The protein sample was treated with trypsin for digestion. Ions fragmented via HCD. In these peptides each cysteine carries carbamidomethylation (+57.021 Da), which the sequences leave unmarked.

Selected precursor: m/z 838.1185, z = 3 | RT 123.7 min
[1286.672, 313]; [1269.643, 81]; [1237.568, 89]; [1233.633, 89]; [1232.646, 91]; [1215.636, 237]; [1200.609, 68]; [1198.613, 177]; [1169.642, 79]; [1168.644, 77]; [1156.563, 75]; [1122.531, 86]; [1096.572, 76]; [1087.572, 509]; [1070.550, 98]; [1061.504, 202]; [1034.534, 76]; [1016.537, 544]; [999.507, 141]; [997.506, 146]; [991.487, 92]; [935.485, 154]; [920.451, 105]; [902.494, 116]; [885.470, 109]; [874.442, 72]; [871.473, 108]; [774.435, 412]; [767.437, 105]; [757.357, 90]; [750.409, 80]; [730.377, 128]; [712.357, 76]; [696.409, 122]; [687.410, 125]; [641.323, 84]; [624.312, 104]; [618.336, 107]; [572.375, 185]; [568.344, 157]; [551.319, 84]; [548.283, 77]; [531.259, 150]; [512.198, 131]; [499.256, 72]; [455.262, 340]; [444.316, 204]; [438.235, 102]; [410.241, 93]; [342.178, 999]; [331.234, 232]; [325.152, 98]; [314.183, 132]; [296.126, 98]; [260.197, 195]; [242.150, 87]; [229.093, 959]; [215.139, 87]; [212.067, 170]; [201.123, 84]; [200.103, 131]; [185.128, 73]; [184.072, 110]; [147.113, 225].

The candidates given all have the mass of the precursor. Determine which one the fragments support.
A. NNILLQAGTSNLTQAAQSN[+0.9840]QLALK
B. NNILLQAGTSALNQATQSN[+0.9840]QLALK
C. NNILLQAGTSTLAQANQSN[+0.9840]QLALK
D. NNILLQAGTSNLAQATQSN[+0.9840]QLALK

C
Matches among the b and y ions: 14 for A, 14 for B, 18 for C and 14 for D.

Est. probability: 98%
Peaks accounted for: b3 (342.178); b2 (229.093); y9 (1016.537); y10 (1087.572); y7 (774.435); b4 (455.262); y12 (1286.672); y11 (1215.636); y3 (331.234); y1 (147.113); y4 (444.316); y2 (260.197); y5 (572.375); y11-NH3 (1198.613); b2-NH3 (212.067); b5 (568.344); y9-NH3 (999.507); a3 (314.183); int. QA (200.103); y6 (687.410); b6 (696.409); y8 (902.494); y8-NH3 (885.470); b7 (767.437); b4-NH3 (438.235); y10-NH3 (1070.550); b3-NH3 (325.152); int. TL (215.139); int. LQ (242.150); b5-NH3 (551.319); y12-NH3 (1269.643); b7-NH3 (750.409); b11-NH3 (1096.572); int. LA (185.128)